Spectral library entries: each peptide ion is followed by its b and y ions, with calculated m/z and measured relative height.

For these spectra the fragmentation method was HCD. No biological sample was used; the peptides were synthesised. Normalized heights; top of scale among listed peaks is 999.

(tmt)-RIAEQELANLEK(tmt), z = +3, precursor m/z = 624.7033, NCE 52
193.639[290] <b1^2+>
250.181[40] <b2^2+>
253.163[10] <y2^2+>
285.700[120] <b3^2+>
350.221[859] <b4^2+>
376.276[999] <y1>
386.271[420] <b1>
414.250[649] <b5^2+>
478.772[759] <b6^2+>
499.355[60] <b2>
505.318[629] <y2>
535.314[130] <b7^2+>
570.393[100] <b3>
570.832[40] <b8^2+>
618.402[170] <y3>
627.854[20] <b9^2+>
699.435[480] <b4>
732.445[80] <y4>
803.482[50] <y5>
827.494[180] <b5>
956.536[220] <b6>
1069.620[20] <b7>
1254.700[20] <b9>

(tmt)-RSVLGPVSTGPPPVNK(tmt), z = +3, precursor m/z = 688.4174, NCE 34
237.155[10] <b2^2+>
343.232[20] <b4^2+>
343.724[120] <y4^2+>
371.742[50] <b5^2+>
376.276[110] <y1>
386.271[20] <b1>
392.250[739] <y5^2+>
420.269[110] <b6^2+>
440.776[839] <y6^2+>
469.287[80] <y7^2+>
469.803[210] <b7^2+>
473.303[20] <b2>
490.319[220] <y2>
513.319[200] <b8^2+>
519.811[10] <y8^2+>
563.843[190] <b9^2+>
572.372[20] <b3>
589.387[110] <y3>
592.353[999] <b10^2+>
640.880[280] <b11^2+>
685.456[70] <b4>
686.440[669] <y4>
689.406[160] <b12^2+>
689.898[100] <y12^2+>
742.477[50] <b5>
783.493[789] <y5>
787.467[30] <b14^2+>
844.488[10] <b15^2+>
880.545[180] <y6>
937.567[100] <y7>
938.598[100] <b7>
1025.630[40] <b8>
1038.615[20] <y8>
1125.646[40] <y9>
1126.678[70] <b9>
1183.700[300] <b10>

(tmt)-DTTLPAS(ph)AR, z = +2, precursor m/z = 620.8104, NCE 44
175.119[799] <y1>
246.156[270] <y2>
291.126[10] <y5^2+>
345.197[480] <b1>
446.245[280] <b2>
547.292[999] <b3>
660.377[719] <b4>
757.429[20] <b5>
828.466[30] <b6>

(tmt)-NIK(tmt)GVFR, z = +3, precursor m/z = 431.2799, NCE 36
175.119[999] <y1>
322.187[70] <y2>
344.213[350] <b1>
407.781[270] <b3^2+>
418.271[150] <y5^2+>
421.256[30] <y3>
436.292[989] <b4^2+>
457.297[130] <b2>
474.813[210] <y6^2+>
478.277[200] <y4>
485.826[979] <b5^2+>
559.360[529] <b6^2+>
835.535[20] <y5>

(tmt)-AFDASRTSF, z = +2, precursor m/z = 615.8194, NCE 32
166.086[77] <y1>
253.118[154] <y2>
301.207[230] <b1>
439.240[384] <b6^2+>
448.276[77] <b2>
489.764[77] <b7^2+>
533.280[230] <b8^2+>
563.303[999] <b3>
634.340[230] <b4>
668.336[845] <y6>
721.372[154] <b5>
783.363[77] <y7>
930.432[230] <y8>

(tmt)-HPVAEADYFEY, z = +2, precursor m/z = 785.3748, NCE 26
182.081[40] <y1>
311.124[40] <y2>
367.229[180] <b1>
382.219[60] <b5^2+>
417.737[70] <b6^2+>
458.192[50] <y3>
464.282[10] <b2>
475.251[999] <b7^2+>
556.782[470] <b8^2+>
563.350[120] <b3>
630.317[120] <b9^2+>
634.387[80] <b4>
694.838[180] <b10^2+>
763.430[120] <b5>
834.467[110] <b6>
949.494[549] <b7>
1112.557[430] <b8>
1203.520[10] <y10>
1259.626[180] <b9>
1388.668[30] <b10>

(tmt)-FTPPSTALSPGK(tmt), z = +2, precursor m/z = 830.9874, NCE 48
376.276[270] <y1>
377.239[999] <b1>
433.297[140] <y2>
478.286[410] <b2>
495.295[20] <y8^2+>
530.350[909] <y3>
575.339[10] <b3>
617.382[390] <y4>
730.466[70] <y5>
759.424[30] <b5>
801.503[50] <y6>
860.472[50] <b6>
902.551[20] <y7>
931.509[30] <b7>
1086.636[20] <y9>
1183.688[20] <y10>

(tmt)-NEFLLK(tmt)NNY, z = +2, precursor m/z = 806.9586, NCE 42
182.081[10] <y1>
344.213[519] <b1>
473.256[999] <b2>
602.379[70] <b6^2+>
620.324[899] <b3>
659.400[50] <b7^2+>
733.408[629] <b4>
767.425[190] <y4>
846.492[240] <b5>
880.509[100] <y5>
993.593[50] <y6>
1140.661[30] <y7>
1269.704[20] <y8>

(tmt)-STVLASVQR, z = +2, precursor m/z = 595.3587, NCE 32
175.119[999] <y1>
303.178[111] <y2>
317.202[333] <b1>
402.246[55] <y3>
418.250[278] <b2>
489.278[55] <y4>
517.318[555] <b3>
560.315[222] <y5>
630.402[611] <b4>
673.399[333] <y6>
701.440[666] <b5>
772.468[222] <y7>
788.472[777] <b6>
873.515[389] <y8>
887.540[333] <b7>
1015.599[389] <b8>

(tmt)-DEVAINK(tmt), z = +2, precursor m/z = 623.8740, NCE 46
345.197[559] <b1>
376.276[260] <y1>
474.240[999] <b2>
490.319[300] <y2>
573.308[500] <b3>
603.403[100] <y3>
644.345[619] <b4>
674.440[120] <y4>
757.429[110] <b5>
773.508[30] <y5>
871.472[50] <b6>

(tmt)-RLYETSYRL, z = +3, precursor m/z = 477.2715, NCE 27
132.102[222] <y1>
193.639[160] <b1^2+>
250.181[99] <b2^2+>
288.203[62] <y2>
320.177[86] <y5^2+>
331.713[99] <b3^2+>
396.234[839] <b4^2+>
446.758[197] <b5^2+>
451.266[197] <y3>
490.274[678] <b6^2+>
538.298[604] <y4>
571.806[518] <b7^2+>
639.346[999] <y5>
768.389[222] <y6>
931.452[62] <y7>

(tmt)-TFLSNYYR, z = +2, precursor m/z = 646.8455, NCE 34
175.119[999] <y1>
331.218[430] <b1>
338.182[110] <y2>
478.286[380] <b2>
501.246[90] <y3>
591.370[440] <b3>
615.289[80] <y4>
678.402[270] <b4>
702.321[210] <y5>
792.445[839] <b5>
815.405[190] <y6>
955.509[430] <b6>
962.473[340] <y7>
1118.572[140] <b7>

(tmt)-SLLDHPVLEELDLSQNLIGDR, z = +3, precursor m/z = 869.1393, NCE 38
175.119[210] <y1>
317.202[40] <b1>
347.167[120] <y3>
398.232[729] <b5^2+>
430.286[70] <b2>
446.758[190] <b6^2+>
460.251[60] <y4>
496.292[410] <b7^2+>
543.370[70] <b3>
552.834[210] <b8^2+>
573.336[50] <y5>
617.356[220] <b9^2+>
658.397[999] <b4>
681.877[190] <b10^2+>
687.378[60] <y6>
738.419[50] <b11^2+>
795.456[559] <b5>
795.932[170] <b12^2+>
815.437[50] <y7>
902.469[220] <y8>
991.577[20] <b7>
1015.553[240] <y9>
1130.580[210] <y10>
1243.664[110] <y11>
1372.707[80] <y12>
1501.749[70] <y13>
1614.833[80] <y14>
1713.902[20] <y15>